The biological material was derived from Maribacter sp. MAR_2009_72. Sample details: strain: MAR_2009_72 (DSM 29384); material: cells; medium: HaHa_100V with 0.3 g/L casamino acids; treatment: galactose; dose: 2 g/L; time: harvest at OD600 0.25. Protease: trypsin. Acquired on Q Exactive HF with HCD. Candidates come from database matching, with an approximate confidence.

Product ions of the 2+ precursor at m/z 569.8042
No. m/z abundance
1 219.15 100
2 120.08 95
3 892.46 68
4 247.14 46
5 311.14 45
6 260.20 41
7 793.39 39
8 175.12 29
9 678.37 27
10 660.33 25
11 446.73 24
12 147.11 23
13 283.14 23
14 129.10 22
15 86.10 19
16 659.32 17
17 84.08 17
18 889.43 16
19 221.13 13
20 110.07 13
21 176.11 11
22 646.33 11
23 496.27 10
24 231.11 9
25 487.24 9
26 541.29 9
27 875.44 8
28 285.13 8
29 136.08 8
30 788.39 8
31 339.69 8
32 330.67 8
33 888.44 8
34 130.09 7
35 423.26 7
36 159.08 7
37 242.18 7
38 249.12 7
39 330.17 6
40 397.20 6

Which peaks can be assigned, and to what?
175.12 y1 +R; 678.37 y5; 339.69 y5++; 793.39 y6 +D; 397.20 y6++; 892.46 y7 +V; 446.73 y7++; 496.27 y8++ +V; 247.14 b2 +FV; 219.15 a2; 84.08 imm(K-NH3); 120.08 imm(F)

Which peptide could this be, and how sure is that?
FVVDNNFKR, 99%

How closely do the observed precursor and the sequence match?
The calculated m/z comes out at 569.8038, for an error of +0.7 ppm.

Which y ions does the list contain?
y1, y5, y6, y7 and y8.